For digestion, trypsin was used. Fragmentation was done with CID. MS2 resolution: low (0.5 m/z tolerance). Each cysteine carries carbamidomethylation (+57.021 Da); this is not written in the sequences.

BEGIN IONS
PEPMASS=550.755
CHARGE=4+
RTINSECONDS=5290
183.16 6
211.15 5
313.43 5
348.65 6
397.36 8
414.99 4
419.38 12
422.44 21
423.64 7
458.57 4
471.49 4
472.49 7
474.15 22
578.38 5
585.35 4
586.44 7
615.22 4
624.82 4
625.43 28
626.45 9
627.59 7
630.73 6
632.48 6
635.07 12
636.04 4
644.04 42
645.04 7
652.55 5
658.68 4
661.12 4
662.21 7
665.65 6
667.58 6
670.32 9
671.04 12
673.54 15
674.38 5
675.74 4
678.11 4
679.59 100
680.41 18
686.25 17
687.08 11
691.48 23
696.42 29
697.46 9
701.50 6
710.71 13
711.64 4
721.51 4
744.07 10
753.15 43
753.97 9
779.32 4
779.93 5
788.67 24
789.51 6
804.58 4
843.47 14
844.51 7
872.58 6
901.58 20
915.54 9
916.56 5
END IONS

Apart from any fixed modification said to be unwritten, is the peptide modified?
No, none to report.

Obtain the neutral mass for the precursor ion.
With 1.00728 as the proton mass, (m/z − 1.00728) × 4 = 2198.991 Da.

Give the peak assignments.
397.36 is y3; 625.43 is y5; 696.42 is y6; 843.47 is y7; 422.44 is y7 2+; 586.44 is b9 2+; 679.59 is b11 2+; 753.15 is b12 2+; 788.67 is b13 2+; 901.58 is y15-H2O 2+; 670.32 is b11-H2O 2+; 744.07 is b12-H2O 2+; 635.07 is b10-H2O 2+ or y11-H2O 2+; 644.04 is y11 2+ or b10 2+; 626.45 is y5 13C; 697.46 is y6 13C; 844.51 is y7 13C

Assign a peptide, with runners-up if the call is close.
EHNFTREEQDAFAIDSYK
Probability correct: 99%